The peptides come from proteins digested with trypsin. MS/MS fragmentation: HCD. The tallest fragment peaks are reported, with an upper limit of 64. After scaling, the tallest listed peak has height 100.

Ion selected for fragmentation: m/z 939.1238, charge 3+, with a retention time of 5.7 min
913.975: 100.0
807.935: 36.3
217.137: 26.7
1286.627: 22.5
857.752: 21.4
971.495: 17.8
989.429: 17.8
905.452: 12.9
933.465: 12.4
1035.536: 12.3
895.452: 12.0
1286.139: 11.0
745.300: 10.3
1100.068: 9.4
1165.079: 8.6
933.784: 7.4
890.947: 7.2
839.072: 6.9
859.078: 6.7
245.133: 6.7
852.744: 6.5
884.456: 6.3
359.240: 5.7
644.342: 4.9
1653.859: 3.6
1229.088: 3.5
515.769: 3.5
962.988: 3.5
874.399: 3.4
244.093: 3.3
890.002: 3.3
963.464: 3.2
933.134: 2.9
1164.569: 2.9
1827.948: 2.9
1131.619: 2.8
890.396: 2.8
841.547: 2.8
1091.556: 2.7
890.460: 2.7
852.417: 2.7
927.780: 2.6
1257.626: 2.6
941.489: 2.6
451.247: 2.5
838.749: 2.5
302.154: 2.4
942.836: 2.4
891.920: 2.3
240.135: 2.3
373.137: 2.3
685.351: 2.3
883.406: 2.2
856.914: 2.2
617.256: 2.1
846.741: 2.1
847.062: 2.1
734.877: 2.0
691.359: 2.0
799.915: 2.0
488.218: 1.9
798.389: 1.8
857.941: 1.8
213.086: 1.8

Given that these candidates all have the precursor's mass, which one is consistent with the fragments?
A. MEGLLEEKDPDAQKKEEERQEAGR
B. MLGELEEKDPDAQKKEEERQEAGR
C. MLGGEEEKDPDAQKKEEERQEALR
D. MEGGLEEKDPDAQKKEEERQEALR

The answer is MLGGEEEKDPDAQKKEEERQEALR, option C.

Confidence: 0.99
Marked peaks: 913.975 y15^2+; 807.935 y13^2+; 217.137 a2; 857.752 y22^3+; 971.495 y16^2+; 989.429 b9; 905.452 y15-NH3^2+; 1035.536 y17^2+; 1286.139 y22^2+; 1100.068 y18^2+; 245.133 b2; 884.456 y7-NH3; 359.240 y3; 644.342 y10^2+; 1229.088 y20^2+; 515.769 y8^2+; 962.988 y16-NH3^2+; 874.399 b8; 244.093 internal-GGE; 933.134 p-H2O^3+; 1164.569 y19^2+; 1091.556 y18-NH3^2+; 1257.626 y21^2+; 451.247 y7^2+; 838.749 y21^3+; 302.154 b3; 373.137 internal-GGEE; 617.256 b6; 488.218 b5; 213.086 internal-DP